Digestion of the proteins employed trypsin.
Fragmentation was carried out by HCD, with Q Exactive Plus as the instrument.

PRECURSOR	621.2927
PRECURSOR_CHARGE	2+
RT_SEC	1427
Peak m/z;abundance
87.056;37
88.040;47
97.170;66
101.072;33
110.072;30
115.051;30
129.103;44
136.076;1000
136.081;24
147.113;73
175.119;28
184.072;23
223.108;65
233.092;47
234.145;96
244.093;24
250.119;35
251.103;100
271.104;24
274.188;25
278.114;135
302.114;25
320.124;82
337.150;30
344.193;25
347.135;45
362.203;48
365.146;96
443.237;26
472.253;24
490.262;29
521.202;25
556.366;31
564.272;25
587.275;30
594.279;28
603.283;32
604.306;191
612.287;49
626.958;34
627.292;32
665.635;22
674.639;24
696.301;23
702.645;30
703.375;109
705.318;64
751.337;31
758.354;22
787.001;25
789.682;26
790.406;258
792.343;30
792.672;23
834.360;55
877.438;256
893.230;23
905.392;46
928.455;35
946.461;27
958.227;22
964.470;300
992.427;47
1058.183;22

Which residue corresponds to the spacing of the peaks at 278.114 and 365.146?
That is a gap of 87.032, so it matches serine (S) (residue mass 87.032).

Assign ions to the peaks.
a(2)	87.056
imm. Q	101.072
b(2)	115.051
y(1)-H2O	129.103
imm. Y	136.076
y(1)	147.113
internal YS-CO	223.108
internal YS-H2O	233.092
y(2)	234.145
a(3)	250.119
internal YS	251.103
b(3)	278.114
a(4)	337.150
y(3)-H2O	344.193
b(4)-H2O	347.135
y(3)	362.203
b(4)	365.146
y(4)-H2O	472.253
y(4)	490.262
b(6)-H2O	521.202
y(10)++	564.272
y(5)-NH3	587.275
y(5)	604.306
precursor-H2O++	612.287
y(6)	703.375
y(7)	790.406
y(8)	877.438
y(9)-H2O	946.461
y(9)	964.470

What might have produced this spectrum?
* GGYSSSVNQQSK (99%)

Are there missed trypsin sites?
Count: 0.